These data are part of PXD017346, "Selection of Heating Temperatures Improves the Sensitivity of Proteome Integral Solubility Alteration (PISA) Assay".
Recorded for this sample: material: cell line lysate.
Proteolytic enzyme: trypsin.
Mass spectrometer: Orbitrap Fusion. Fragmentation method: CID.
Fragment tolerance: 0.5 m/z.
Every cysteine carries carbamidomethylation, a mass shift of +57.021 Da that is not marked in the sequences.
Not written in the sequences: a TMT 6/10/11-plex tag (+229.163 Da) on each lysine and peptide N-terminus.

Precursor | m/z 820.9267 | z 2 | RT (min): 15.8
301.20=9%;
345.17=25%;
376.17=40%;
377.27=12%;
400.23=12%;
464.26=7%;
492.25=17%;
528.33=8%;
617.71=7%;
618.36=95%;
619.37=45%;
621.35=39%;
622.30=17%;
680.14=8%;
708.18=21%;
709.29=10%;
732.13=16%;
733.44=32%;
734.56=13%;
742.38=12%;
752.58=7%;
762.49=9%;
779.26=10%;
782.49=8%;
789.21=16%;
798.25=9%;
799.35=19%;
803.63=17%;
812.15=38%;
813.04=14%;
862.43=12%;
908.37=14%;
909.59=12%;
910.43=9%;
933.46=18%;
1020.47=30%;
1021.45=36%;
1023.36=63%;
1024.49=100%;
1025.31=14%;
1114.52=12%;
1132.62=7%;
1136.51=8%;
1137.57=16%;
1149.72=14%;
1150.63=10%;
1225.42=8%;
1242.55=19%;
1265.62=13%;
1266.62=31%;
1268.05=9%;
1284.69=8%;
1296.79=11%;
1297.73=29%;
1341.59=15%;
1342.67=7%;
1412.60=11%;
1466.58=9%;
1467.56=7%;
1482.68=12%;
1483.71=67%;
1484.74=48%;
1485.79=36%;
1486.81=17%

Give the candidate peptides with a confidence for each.
DFESAEDLEK, 99%

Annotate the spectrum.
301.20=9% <unassigned>;
345.17=25% <b1>;
376.17=40% <y1>;
377.27=12% <y1 isotope>;
400.23=12% <unassigned>;
464.26=7% <a2>;
492.25=17% <b2>;
528.33=8% <unassigned>;
617.71=7% <unassigned>;
618.36=95% <y3>;
619.37=45% <y3 isotope>;
621.35=39% <b3>;
622.30=17% <b3 isotope>;
680.14=8% <unassigned>;
708.18=21% <b4>;
709.29=10% <b4 isotope>;
732.13=16% <unassigned>;
733.44=32% <y4>;
734.56=13% <y4 isotope>;
742.38=12% <unassigned>;
752.58=7% <unassigned>;
762.49=9% <unassigned>;
779.26=10% <b5>;
782.49=8% <unassigned>;
789.21=16% <unassigned>;
798.25=9% <unassigned>;
799.35=19% <unassigned>;
803.63=17% <unassigned>;
812.15=38% <parent-H2O^2>;
813.04=14% <unassigned>;
862.43=12% <y5>;
908.37=14% <b6>;
909.59=12% <unassigned>;
910.43=9% <unassigned>;
933.46=18% <y6>;
1020.47=30% <y7>;
1021.45=36% <unassigned>;
1023.36=63% <b7>;
1024.49=100% <unassigned>;
1025.31=14% <unassigned>;
1114.52=12% <unassigned>;
1132.62=7% <y8-NH3>;
1136.51=8% <b8>;
1137.57=16% <unassigned>;
1149.72=14% <unassigned>;
1150.63=10% <unassigned>;
1225.42=8% <unassigned>;
1242.55=19% <unassigned>;
1265.62=13% <b9>;
1266.62=31% <unassigned>;
1268.05=9% <unassigned>;
1284.69=8% <unassigned>;
1296.79=11% <unassigned>;
1297.73=29% <unassigned>;
1341.59=15% <unassigned>;
1342.67=7% <unassigned>;
1412.60=11% <unassigned>;
1466.58=9% <unassigned>;
1467.56=7% <unassigned>;
1482.68=12% <unassigned>;
1483.71=67% <unassigned>;
1484.74=48% <unassigned>;
1485.79=36% <unassigned>;
1486.81=17% <unassigned>

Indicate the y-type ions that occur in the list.
y1, y3, y4, y5, y6 and y7.